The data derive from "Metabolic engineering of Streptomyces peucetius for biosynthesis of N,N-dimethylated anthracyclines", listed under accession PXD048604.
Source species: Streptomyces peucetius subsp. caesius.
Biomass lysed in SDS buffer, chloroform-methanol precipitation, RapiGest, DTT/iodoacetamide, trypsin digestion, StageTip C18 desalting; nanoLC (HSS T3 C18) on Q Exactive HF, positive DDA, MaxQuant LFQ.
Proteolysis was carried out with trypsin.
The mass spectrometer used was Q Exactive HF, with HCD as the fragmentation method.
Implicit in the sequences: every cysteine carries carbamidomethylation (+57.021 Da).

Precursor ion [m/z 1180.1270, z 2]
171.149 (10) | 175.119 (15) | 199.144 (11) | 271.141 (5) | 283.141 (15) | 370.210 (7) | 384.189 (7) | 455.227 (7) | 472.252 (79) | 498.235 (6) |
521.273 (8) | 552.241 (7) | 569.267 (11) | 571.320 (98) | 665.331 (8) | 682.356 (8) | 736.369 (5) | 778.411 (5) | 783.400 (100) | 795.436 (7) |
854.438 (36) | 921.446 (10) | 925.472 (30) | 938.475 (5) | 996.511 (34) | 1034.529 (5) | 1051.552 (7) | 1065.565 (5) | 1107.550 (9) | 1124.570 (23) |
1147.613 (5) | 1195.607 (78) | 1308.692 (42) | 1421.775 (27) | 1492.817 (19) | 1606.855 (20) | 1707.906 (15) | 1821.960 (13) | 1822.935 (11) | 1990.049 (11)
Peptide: VVGNPANTNALIAQAAAPDVPAER
Estimated confidence: 0.99
Other contenders: -
Modified residues: none
Calculated monoisotopic mass: 2358.2292 Da
Precursor mass error: +4.4 ppm
Matched intensity: 94%
Bond coverage: 17 of 23
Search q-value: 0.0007
Protein: Malate dehydrogenase (mdh, A0ABY6IAB7)
Organism: Streptomyces peucetius
Neutral mass: 2358.239 Da
Cleavage: one end was not made by the enzyme
Stretches of unproven order: G3-N4, P5-A6, P18-D19, P21-E23
Fragment ions:
| m/z | ion |
|---|---|
| 783.400 | y7 |
| 571.320 | y5 |
| 472.252 | y4 |
| 1195.607 | y12 |
| 1308.692 | y13 |
| 854.438 | y8 |
| 996.511 | y10 |
| 925.472 | y9 |
| 1421.775 | y14 |
| 1124.570 | y11 |
| 1606.855 | y16 |
| 1492.817 | y15 |
| 1707.906 | y17 |
| 283.141 | internal-NPA |
| 175.119 | y1 |
| 1821.960 | y18 |
| 569.267 | internal-PANTNA |
| 199.144 | b2 |
| 1990.049 | y20 |
| 171.149 | a2 |
| 921.446 | b10-NH3 |
| 1107.550 | y11-NH3 |
| 521.273 | b6-NH3 |
| 455.227 | y4-NH3 |
| 384.189 | internal-PANT |
| 370.210 | b4 |
| 1051.552 | b11 |
| 498.235 | internal-PANTN |
| 1034.529 | b11-NH3 |
| 938.475 | b10 |
| 1147.613 | b12-NH3 |
| 736.369 | b8-NH3 |
| 271.141 | internal-VGN |